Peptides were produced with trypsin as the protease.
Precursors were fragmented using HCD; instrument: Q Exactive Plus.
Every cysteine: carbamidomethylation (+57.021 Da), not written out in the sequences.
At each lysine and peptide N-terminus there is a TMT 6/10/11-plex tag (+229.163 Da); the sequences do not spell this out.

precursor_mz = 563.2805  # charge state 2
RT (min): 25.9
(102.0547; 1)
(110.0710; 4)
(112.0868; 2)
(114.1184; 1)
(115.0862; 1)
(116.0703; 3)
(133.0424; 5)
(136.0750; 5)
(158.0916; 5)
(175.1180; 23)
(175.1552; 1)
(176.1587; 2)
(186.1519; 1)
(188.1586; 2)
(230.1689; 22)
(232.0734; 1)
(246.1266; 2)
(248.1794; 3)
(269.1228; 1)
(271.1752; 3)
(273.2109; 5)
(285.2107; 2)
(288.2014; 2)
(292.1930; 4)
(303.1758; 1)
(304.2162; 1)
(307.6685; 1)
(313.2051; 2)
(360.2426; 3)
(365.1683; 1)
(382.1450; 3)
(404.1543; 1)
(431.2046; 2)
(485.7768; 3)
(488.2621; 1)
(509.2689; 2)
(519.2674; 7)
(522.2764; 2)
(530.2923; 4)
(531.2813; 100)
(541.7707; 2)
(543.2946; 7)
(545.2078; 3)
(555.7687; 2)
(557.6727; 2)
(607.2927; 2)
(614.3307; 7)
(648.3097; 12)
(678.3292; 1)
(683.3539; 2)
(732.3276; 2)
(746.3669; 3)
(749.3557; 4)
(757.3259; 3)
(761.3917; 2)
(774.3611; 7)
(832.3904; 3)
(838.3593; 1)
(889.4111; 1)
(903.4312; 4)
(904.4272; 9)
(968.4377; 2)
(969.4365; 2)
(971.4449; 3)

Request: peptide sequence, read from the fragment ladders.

A precursor at m/z 563.2805 with charge 2+ means a neutral mass of 1124.546 Da.

We read the y series from the C-terminus, starting from water plus a proton (19.018):
y1 175.1180: +156.1002 = R
y2 288.2014: +113.0834 = L/I
y4 519.2674: +231.0660 = a gap consistent with A + C(+57.02)
y5 648.3097: +129.0423 = E
y6 749.3557: +101.0460 = T
Gap between the last y ion and the whole peptide (MH+): 376.20 = M(+15.99) with the terminal +229.16

The b series goes from the N-terminus, and its starting value is a proton (1.007):
b(n) 607.2927: +606.2854 = a gap, left open
b(n) 678.3292: +71.0365 = A
b(n) 838.3593: +160.0301 = C(+57.02)
Step from the final b ion to the whole peptide (MH+ - H2O): 269.18 = a gap consistent with L/I + R

matched_peptide = M[+15.9949]TEACIR; calculated_mass = 1124.552 Da. Note that the steps do not separate L from I.

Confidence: very strong, 99%
Labelled peaks:
102.0547 immonium E
112.0868 immonium R-NH3
133.0424 immonium C(cam)
158.0916 y1-NH3
175.1180 y1
230.1689 tag ion
271.1752 y2-NH3
288.2014 y2
431.2046 y3-NH3
519.2674 y4
531.2813 p-CH4SO++
543.2946 b3-CH4SO
607.2927 b3
614.3307 b4-CH4SO
648.3097 y5
678.3292 b4
732.3276 y6-NH3
749.3557 y6
774.3611 b5-CH4SO
838.3593 b5